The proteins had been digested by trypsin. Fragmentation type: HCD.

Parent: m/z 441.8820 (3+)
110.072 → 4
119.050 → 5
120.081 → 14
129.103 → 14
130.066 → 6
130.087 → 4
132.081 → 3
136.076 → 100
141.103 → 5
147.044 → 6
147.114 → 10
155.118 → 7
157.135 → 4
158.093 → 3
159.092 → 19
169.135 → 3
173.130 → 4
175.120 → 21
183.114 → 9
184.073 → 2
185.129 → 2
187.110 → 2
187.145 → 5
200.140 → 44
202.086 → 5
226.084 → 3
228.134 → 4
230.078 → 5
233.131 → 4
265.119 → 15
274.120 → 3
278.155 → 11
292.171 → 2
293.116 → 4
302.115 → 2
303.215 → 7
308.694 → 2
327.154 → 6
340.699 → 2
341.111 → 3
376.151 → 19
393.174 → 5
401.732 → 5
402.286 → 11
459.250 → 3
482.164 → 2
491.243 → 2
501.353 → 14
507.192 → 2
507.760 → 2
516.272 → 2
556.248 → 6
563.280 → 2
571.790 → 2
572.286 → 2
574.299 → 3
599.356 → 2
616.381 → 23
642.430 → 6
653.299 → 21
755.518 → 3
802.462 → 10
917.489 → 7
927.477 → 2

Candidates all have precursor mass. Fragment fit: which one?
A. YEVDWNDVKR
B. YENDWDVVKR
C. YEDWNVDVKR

YENDWDVVKR, candidate B.

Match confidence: confident, 99%
Peak labels:
m/z 136.076: immonium Y
m/z 158.093: y1-NH3
m/z 159.092: immonium W
m/z 175.120: y1
m/z 230.078: internal ND
m/z 265.119: a2
m/z 274.120: internal DW-CO
m/z 293.116: b2
m/z 302.115: internal DW
m/z 303.215: y2
m/z 308.694: y5++
m/z 401.732: y6++
m/z 402.286: y3
m/z 459.250: y7++
m/z 501.353: y4
m/z 507.760: y8-NH3++
m/z 516.272: y8++
m/z 571.790: y9-H2O++
m/z 599.356: y5-NH3
m/z 616.381: y5
m/z 802.462: y6
m/z 917.489: y7